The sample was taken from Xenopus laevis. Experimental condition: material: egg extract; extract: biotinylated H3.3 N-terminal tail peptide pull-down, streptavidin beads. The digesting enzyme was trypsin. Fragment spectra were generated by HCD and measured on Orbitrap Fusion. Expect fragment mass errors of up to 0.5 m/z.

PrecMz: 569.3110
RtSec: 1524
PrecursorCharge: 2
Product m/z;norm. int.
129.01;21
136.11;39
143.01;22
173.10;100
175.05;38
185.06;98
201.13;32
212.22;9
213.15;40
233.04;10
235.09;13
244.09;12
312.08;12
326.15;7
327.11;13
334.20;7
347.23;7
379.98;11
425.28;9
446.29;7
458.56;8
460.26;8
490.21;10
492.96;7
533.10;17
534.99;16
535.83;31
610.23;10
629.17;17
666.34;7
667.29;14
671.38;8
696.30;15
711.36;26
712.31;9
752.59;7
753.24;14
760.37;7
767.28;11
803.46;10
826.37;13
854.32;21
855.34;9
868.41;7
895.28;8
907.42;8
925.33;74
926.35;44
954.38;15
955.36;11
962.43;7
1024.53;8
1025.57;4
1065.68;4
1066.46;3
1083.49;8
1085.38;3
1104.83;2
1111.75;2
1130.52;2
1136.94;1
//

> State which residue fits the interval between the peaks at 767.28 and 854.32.
The gap equals 87.04 and corresponds to serine (S), which has a residue mass of 87.03.

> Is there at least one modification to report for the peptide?
No, nothing to report.

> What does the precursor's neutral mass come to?
1136.607 Da, from (m/z − 1.00728) × 2.

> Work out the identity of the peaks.
347.23 y3 | 446.29 y4 | 533.10 y5 | 696.30 y6 | 767.28 y7 | 854.32 y8 | 925.33 y9 | 1024.53 y10 | 213.15 b2 | 129.01 y1-H2O | 907.42 y9-H2O | 185.06 a2 | 136.11 immonium Y | 855.34 y8 iso1 | 926.35 y9 iso1 | 1025.57 y10 iso1

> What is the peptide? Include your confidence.
LVASAYSVAEK
Posterior probability: 99%

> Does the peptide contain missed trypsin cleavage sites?
It has none.

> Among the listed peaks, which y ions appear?
y3, y4, y5, y6, y7, y8, y9 and y10.

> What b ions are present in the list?
b2.

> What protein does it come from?
3'(2'),5'-bisphosphate nucleotidase 1 (XELAEV_18026242mg, A0A974CU04), residues 32 to 42 (shared; other genes: 1).